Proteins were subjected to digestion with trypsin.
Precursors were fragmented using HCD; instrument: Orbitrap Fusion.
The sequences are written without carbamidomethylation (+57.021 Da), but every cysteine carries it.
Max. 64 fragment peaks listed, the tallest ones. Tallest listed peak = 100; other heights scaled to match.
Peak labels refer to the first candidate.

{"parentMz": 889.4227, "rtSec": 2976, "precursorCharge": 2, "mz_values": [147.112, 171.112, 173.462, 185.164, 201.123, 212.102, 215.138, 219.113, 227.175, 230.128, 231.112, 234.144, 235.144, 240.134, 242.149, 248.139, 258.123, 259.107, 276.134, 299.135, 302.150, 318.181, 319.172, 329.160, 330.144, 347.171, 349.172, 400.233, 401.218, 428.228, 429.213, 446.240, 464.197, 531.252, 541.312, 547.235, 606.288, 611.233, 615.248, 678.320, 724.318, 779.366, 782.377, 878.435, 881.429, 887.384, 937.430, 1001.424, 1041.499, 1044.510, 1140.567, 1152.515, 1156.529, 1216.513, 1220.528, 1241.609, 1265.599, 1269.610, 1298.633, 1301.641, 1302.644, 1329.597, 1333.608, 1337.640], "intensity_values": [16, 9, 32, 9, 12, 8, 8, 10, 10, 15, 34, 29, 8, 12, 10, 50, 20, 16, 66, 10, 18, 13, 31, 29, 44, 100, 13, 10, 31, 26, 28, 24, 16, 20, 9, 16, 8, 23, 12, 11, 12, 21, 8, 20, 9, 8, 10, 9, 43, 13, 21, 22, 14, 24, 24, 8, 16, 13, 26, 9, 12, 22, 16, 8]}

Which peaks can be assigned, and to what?
* 319.172 = y3
* 531.252 = y5
* 678.320 = y6
* 779.366 = y7
* 878.435 = y8
* 1041.499 = y9
* 1140.567 = y10
* 1241.609 = y11
* 1298.633 = y12
* 212.102 = b3-H2O
* 299.135 = b4-H2O

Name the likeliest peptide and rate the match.
AGTSYGTVYVTFPDGSR
Confidence in the match: 0.99
Further peaks fit a co-eluting peptide: QFAVLSQNYIM[+15.9949]DDSK [z=2] - y1 147.112, y2 234.144, b2 276.134, b3 347.171, y3 349.172, b4 446.240, y4 464.197, y5 611.233, y6 724.318, y7 887.384, y8 1001.424, y10 1216.513, y11 1329.597